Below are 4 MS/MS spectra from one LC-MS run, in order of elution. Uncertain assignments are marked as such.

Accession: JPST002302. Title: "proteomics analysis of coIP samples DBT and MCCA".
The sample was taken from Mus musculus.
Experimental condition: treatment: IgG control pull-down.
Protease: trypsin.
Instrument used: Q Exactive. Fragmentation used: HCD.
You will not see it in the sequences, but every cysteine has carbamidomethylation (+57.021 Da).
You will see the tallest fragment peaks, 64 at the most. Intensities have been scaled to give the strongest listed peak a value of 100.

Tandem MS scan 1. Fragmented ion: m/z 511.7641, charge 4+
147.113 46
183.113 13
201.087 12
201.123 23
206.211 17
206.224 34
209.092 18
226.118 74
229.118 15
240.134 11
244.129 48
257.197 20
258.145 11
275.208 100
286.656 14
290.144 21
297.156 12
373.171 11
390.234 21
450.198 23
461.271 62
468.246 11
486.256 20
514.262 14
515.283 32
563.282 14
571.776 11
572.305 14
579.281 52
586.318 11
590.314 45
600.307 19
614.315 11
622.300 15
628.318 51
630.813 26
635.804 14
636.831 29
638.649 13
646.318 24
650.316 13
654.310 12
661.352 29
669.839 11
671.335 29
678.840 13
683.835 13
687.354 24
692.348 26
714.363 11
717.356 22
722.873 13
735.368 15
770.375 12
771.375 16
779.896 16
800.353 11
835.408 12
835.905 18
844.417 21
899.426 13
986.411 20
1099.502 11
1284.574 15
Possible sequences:
* LDKENAIDRAEQAEADKK (0.50)
* LDKENALDRAEQAEADKK (0.50)
Assignments (top candidate):
147.113 46 y1
183.113 13 ?
201.087 12 internal-AE
201.123 23 a2
206.211 17 ?
206.224 34 ?
209.092 18 ?
226.118 74 ?
229.118 15 b2
240.134 11 internal-KE-H2O
244.129 48 internal-DK
257.197 20 y2-H2O
258.145 11 internal-KE
275.208 100 y2
286.656 14 y5-H2O++
290.144 21 ?
297.156 12 ?
373.171 11 internal-DKE
390.234 21 y3
450.198 23 ?
461.271 62 y4
468.246 11 b4-H2O
486.256 20 b4
514.262 14 ?
515.283 32 ?
563.282 14 y15+++
571.776 11 ?
572.305 14 y5-H2O
579.281 52 ?
586.318 11 ?
590.314 45 y5
600.307 19 ?
614.315 11 ?
622.300 15 y11-NH3++
628.318 51 b11++
630.813 26 y11++
635.804 14 ?
636.831 29 ?
638.649 13 ?
646.318 24 ?
650.316 13 ?
654.310 12 b6-NH3
661.352 29 y6
669.839 11 ?
671.335 29 b6
678.840 13 y12-NH3++
683.835 13 b12-NH3++
687.354 24 y12++
692.348 26 b12++
714.363 11 y13-NH3++
717.356 22 ?
722.873 13 y13++
735.368 15 ?
770.375 12 ?
771.375 16 y14-NH3++
779.896 16 y14++
800.353 11 ?
835.408 12 y15-H2O++
835.905 18 y15-NH3++
844.417 21 y15++
899.426 13 ?
986.411 20 ?
1099.502 11 ?
1284.574 15 ?

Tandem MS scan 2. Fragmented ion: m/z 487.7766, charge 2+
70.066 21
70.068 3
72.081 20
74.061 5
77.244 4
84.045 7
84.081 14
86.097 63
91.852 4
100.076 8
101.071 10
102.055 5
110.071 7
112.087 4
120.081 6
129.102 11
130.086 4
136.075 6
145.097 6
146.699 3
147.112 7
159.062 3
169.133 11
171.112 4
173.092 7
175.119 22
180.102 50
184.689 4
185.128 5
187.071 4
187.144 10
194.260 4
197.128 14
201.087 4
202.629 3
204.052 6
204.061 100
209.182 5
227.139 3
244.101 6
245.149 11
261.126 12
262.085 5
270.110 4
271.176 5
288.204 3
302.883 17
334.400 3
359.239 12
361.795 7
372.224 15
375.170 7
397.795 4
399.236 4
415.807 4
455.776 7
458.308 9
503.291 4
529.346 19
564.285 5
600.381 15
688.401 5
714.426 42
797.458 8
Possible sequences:
* LM[+15.9949]NAAVALR (0.99)
PTMs: oxidation on M2
Calculated monoisotopic mass: 973.5379 Da
Mass error: +0.8 ppm
Explained intensity: 37%
Taxon: Mus musculus
Assignments:
70.066 21 ?
70.068 3 ?
72.081 20 imm. V
74.061 5 ?
77.244 4 ?
84.045 7 ?
84.081 14 ?
86.097 63 imm. L/I
91.852 4 ?
100.076 8 ?
101.071 10 ?
102.055 5 ?
110.071 7 ?
112.087 4 imm. R-NH3
120.081 6 ?
129.102 11 ?
130.086 4 ?
136.075 6 ?
145.097 6 ?
146.699 3 ?
147.112 7 ?
159.062 3 ?
169.133 11 ?
171.112 4 ?
173.092 7 ?
175.119 22 y1
180.102 50 ?
184.689 4 ?
185.128 5 ?
187.071 4 ?
187.144 10 ?
194.260 4 ?
197.128 14 b2-CH4SO
201.087 4 ?
202.629 3 ?
204.052 6 ?
204.061 100 ?
209.182 5 ?
227.139 3 ?
244.101 6 ?
245.149 11 ?
261.126 12 b2
262.085 5 ?
270.110 4 ?
271.176 5 y2-NH3
288.204 3 y2
302.883 17 ?
334.400 3 ?
359.239 12 y3
361.795 7 ?
372.224 15 ?
375.170 7 b3
397.795 4 ?
399.236 4 ?
415.807 4 ?
455.776 7 prec-CH4SO++
458.308 9 y4
503.291 4 ?
529.346 19 y5
564.285 5 ?
600.381 15 y6
688.401 5 ?
714.426 42 y7
797.458 8 y8-CH4SO

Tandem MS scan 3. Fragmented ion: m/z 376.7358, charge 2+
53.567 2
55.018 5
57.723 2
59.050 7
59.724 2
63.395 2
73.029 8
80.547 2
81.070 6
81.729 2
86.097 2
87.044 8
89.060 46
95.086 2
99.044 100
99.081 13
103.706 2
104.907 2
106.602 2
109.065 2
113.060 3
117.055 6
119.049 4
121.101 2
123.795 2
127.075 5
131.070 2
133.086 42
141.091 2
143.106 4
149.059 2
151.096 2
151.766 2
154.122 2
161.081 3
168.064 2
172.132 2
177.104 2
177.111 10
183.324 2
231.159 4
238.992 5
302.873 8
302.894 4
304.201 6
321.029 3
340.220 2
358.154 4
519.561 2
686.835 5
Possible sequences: unidentified

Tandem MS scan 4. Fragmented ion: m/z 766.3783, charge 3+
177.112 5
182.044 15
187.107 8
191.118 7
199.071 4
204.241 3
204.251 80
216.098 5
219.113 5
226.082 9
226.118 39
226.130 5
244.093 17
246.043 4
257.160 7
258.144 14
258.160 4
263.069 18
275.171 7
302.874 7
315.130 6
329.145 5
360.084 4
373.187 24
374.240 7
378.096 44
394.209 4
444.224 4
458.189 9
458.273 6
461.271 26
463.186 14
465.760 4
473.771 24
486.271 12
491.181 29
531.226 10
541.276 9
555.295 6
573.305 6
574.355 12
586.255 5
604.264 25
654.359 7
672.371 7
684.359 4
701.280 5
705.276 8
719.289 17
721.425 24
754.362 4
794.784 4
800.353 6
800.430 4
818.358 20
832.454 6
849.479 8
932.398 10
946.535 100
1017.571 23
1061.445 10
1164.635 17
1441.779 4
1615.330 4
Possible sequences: unassigned